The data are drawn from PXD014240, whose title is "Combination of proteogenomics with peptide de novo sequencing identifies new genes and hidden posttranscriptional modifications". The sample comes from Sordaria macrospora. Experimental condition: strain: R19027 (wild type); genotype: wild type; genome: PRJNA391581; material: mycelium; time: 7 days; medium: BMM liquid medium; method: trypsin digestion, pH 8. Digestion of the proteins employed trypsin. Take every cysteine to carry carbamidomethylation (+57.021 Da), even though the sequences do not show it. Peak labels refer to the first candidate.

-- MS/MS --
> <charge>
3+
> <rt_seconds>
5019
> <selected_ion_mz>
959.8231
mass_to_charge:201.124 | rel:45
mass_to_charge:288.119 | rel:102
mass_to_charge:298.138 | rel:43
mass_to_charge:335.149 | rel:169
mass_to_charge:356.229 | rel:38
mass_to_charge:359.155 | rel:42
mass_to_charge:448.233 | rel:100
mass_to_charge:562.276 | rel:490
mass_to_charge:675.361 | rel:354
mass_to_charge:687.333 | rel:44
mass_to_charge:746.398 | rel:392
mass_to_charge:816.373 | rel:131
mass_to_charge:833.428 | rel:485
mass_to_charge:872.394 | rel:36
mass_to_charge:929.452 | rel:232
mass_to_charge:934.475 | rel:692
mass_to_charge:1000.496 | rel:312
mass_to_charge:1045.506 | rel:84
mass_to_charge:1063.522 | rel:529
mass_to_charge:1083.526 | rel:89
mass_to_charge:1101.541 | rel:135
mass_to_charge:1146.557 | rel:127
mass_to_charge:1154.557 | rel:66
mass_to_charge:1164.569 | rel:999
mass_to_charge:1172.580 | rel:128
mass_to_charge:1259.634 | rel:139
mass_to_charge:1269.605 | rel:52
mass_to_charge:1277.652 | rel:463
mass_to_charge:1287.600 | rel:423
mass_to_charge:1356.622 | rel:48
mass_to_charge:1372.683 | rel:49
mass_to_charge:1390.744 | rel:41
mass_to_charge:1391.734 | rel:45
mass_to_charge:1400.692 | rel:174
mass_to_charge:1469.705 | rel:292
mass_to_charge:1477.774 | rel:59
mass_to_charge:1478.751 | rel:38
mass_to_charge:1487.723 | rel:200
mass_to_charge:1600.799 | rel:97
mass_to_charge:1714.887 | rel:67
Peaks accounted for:
335.149	y2
448.233	y3
562.276	y4
675.361	y5
746.398	y6
833.428	y7
934.475	y8
1063.522	y9
1164.569	y10
1277.652	y11
1390.744	y12
1477.774	y13
356.229	b4
687.333	b7
816.373	b8
929.452	b9
1000.496	b10
1101.541	b11
1172.580	b12
1287.600	b13
1400.692	b14
1487.723	b15
1600.799	b16
1045.506	y9-H2O
1146.557	y10-H2O
1259.634	y11-H2O
1083.526	b11-H2O
1269.605	b13-H2O
1469.705	b15-H2O
201.124	internal-LS
288.119	internal-TAD
359.155	internal-GVSD
Top candidate: KAGVSDEELATADLSLLTETSAINLCR
ID confidence: 99%
Molecular formula: C120H205N33O46S | Calculated monoisotopic mass: 2876.4437 Da | Bonds covered: 20 of 26 | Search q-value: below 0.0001 | Taxon: Sordaria macrospora | Precursor neutral mass: 2876.447 Da | Order not fixed by the main ion series: K1-V4, S5-E7, C26-R27